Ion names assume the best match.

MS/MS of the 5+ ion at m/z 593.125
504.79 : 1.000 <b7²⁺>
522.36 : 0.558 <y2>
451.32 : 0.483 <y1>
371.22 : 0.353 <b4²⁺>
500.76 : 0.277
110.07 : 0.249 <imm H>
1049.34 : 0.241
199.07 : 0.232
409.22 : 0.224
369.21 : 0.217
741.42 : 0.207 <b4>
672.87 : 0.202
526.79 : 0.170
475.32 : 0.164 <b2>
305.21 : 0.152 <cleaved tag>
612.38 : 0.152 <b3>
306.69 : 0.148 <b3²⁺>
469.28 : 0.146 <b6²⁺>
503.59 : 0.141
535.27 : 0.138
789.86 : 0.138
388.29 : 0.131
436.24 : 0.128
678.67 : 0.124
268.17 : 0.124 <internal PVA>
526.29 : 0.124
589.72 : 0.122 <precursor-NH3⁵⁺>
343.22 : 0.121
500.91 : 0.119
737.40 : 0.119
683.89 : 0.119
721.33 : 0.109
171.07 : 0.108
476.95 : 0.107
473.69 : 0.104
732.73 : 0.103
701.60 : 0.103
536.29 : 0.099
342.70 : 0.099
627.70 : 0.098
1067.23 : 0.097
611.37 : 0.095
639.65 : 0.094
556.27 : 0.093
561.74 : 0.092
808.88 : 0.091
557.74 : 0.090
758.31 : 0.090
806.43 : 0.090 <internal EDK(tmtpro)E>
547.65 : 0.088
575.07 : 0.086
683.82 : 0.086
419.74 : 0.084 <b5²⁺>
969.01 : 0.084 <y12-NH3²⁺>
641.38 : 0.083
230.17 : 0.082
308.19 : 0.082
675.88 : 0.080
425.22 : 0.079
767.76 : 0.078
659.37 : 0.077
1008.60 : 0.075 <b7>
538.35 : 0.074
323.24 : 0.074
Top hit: (tmtpro)-VAHEPVAPPEDK(tmtpro)ESESEAK(tmtpro) (prob. 90%)
Formula: C111[13C]21H212N26[15N]6O43
Backbone bonds with an ion: 8 of 18
From protein: Phosphatidate cytidylyltransferase 2 (CDS2, O95674)
Residues: 8-26
Precursor neutral mass: 2960.589 Da

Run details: Sample origin: Homo sapiens. Recorded for this sample: run type: fraction series; material: spinal cord tissue; extract: high-pH reversed-phase peptide fraction; fraction: 54. Digestion: trypsin. Instrument: Orbitrap Astral (fragmentation by HCD).